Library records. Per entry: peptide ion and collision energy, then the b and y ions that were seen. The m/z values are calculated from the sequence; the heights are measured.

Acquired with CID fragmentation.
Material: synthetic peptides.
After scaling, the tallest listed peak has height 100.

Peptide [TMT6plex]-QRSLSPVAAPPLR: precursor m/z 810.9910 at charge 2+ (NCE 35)
358.229   7% = b1
385.256   5% = y3
482.309   36% = y4
499.303   5% = b7++
514.330   14% = b2
534.822   11% = b8++
553.346   16% = y5
554.330   2% = y11++
570.340   27% = b9++
601.362   5% = b3
618.867   20% = b10++
624.383   9% = y6
632.380   11% = y12++
667.393   7% = b11++
714.446   5% = b4
723.451   18% = y7
801.478   52% = b5
820.504   16% = y8
907.536   14% = y9
997.599   9% = b7
1020.620   16% = y10
1068.636   18% = b8
1107.652   41% = y11
1139.673   100% = b9
1263.753   5% = y12
1446.863   36% = b12

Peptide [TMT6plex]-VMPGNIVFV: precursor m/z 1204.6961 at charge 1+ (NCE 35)
460.279   27% = b2
614.353   3% = b4
728.396   37% = b5
745.424   29% = y7
841.480   69% = b6
876.465   25% = y8
940.549   100% = b7
1087.617   73% = b8

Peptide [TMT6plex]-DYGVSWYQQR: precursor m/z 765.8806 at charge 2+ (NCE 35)
303.178   5% = y2
345.197   81% = b1
431.236   9% = y3
508.260   28% = b2
565.282   55% = b3
594.299   24% = y4
664.350   83% = b4
751.382   52% = b5
780.379   26% = y5
867.411   82% = y6
937.462   50% = b6
966.479   17% = y7
1023.501   66% = y8
1100.525   47% = b7
1186.564   100% = y9
1228.584   33% = b8
1356.642   23% = b9